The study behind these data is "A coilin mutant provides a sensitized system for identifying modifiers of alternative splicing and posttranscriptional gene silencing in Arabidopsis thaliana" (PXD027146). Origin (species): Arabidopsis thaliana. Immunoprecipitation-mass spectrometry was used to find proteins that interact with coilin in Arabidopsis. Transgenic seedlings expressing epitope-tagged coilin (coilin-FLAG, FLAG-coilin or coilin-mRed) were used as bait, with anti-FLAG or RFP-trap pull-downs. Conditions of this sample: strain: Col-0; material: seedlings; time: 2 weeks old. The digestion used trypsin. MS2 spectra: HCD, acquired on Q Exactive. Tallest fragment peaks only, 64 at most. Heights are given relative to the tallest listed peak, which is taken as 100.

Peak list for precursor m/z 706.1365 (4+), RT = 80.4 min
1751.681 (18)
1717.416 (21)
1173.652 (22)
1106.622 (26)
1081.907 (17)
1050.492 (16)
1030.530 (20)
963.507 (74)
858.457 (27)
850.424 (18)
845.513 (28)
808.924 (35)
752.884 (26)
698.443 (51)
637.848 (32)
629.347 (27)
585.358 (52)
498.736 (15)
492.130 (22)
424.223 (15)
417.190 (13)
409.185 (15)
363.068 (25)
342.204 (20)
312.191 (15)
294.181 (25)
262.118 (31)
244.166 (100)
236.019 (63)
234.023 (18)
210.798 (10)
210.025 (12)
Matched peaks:
244.166 → y_2+
262.118 → int. FN
294.181 → int. PLT-H2O
312.191 → int. PLT
342.204 → int. IVE
409.185 → int. FNF
585.358 → y_5+
637.848 → b_11++
698.443 → y_6+
808.924 → b_15++
845.513 → y_7+
850.424 → b_7+
858.457 → b_16++
963.507 → b_8+
1106.622 → y_9+
1173.652 → b_10+
Candidate sequences:
* KVSPWHDIPLTLGDGVFNFIVEIPK (very likely)
Elemental formula: C135H205N31O35
Theoretical neutral mass: 2820.5214 Da
Precursor mass error: -1.6 ppm
Observed mass: 2820.517 Da